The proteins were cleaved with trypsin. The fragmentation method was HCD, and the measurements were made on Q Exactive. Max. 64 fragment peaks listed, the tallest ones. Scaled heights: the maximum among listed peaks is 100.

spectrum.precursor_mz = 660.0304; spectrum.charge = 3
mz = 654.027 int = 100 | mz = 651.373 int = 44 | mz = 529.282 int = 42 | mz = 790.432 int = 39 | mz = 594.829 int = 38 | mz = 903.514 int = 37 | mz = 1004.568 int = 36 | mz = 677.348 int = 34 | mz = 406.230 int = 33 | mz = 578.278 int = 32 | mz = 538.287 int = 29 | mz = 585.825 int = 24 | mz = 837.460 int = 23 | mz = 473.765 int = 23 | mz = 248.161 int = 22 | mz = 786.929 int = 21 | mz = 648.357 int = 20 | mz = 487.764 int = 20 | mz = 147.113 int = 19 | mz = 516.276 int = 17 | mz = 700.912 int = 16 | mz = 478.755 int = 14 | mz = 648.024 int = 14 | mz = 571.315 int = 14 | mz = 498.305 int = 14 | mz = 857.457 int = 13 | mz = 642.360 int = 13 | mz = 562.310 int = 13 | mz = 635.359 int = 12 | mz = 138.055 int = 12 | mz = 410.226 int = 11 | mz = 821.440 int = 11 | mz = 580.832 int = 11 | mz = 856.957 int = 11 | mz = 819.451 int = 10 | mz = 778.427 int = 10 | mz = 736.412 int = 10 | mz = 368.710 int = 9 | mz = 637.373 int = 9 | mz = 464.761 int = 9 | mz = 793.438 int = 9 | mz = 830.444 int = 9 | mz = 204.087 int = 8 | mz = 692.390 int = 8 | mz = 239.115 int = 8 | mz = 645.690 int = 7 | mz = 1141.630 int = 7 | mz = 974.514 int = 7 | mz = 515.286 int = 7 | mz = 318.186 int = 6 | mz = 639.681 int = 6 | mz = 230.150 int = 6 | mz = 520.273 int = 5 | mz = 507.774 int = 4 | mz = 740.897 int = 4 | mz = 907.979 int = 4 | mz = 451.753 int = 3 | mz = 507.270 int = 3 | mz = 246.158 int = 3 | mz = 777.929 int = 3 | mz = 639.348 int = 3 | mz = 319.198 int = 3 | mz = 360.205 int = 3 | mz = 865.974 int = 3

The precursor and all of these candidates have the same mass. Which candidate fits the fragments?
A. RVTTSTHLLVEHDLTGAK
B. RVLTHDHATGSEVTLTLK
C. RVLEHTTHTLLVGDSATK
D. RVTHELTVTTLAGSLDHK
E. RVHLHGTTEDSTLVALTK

C, which is RVLEHTTHTLLVGDSATK. A count of matched b and y ions gives 1 for A, 2 for B, 26 for C, 7 for D and 6 for E.

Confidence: 99%
Fragment ions:
| m/z | ion |
|---|---|
| 147.113 | y1 |
| 248.161 | y2 |
| 319.198 | y3 |
| 406.230 | y4 |
| 578.278 | y6 |
| 677.348 | y7 |
| 790.432 | y8 |
| 903.514 | y9 |
| 1004.568 | y10 |
| 1141.630 | y11 |
| 571.315 | y11^2 |
| 740.897 | y14^2 |
| 498.305 | b4 |
| 635.359 | b5 |
| 318.186 | b5^2 |
| 736.412 | b6 |
| 368.710 | b6^2 |
| 837.460 | b7 |
| 974.514 | b8 |
| 487.764 | b8^2 |
| 538.287 | b9^2 |
| 594.829 | b10^2 |
| 651.373 | b11^2 |
| 700.912 | b12^2 |
| 786.929 | b14^2 |
| 830.444 | b15^2 |
| 230.150 | y2-18 |
| 562.310 | y11-18^2 |
| 819.451 | b7-18 |
| 410.226 | b7-18^2 |
| 478.755 | b8-18^2 |
| 529.282 | b9-18^2 |
| 585.825 | b10-18^2 |
| 642.360 | b11-18^2 |
| 692.390 | b12-17^2 |
| 777.929 | b14-18^2 |
| 821.440 | b15-18^2 |
| 856.957 | b16-18^2 |
| 857.457 | b16-17^2 |
| 907.979 | b17-17^2 |
| 654.027 | parent-18^3 |
| 239.115 | internal-HT |